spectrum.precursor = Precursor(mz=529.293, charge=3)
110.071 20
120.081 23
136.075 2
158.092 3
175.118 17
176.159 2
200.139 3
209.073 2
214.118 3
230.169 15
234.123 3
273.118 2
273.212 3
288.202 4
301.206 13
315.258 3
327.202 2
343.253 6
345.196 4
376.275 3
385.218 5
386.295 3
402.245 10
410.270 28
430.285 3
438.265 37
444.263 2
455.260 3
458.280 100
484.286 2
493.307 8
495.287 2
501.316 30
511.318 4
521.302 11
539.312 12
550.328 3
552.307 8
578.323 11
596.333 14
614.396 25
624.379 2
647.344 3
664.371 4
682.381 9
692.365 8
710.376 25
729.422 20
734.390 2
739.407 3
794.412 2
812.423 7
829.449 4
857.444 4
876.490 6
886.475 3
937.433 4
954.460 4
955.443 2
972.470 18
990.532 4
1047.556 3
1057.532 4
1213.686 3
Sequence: [TMT6plex]-AHTGNFDIVNLR
Match confidence: high, 99%
Modifications: a TMT 6/10/11-plex tag on the N-terminus | Molecular formula: C67[13C]4H113N20[15N]O20 | Matched intensity: 67% | Bonds covered: 11 of 11 | Protein: Alanine--glyoxylate aminotransferase 2, mitochondrial (NEMVEDRAFT_v1g214753, A7SMZ4) | Protein positions: 136-147 | Neutral mass: 1584.857 Da
Fragment ions: 110.071 immonium H; 120.081 immonium F; 158.092 y1-NH3; 175.118 y1; 214.118 internal VN; 230.169 tag ion; 273.118 internal TGN; 273.212 a1; 288.202 y2; 301.206 b1; 327.202 internal IVN; 385.218 y3-NH3; 402.245 y3; 410.270 a2; 438.265 b2; 484.286 y4-NH3; 501.316 y4; 511.318 a3; 521.302 b3-H2O; 539.312 b3; 578.323 b4-H2O; 596.333 b4; 614.396 y5; 682.381 a5; 692.365 b5-H2O; 710.376 b5; 729.422 y6; 829.449 a6; 857.444 b6; 876.490 y7; 954.460 b7-H2O; 955.443 b7-NH3; 972.470 b7; 990.532 y8; 1047.556 y9

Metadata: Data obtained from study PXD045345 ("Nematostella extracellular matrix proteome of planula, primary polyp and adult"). Sampled organism(s): Nematostella vectensis. Sample details: material: decellularized mesoglea (extracellular matrix). Proteins were subjected to digestion with trypsin. Instrument = Q Exactive.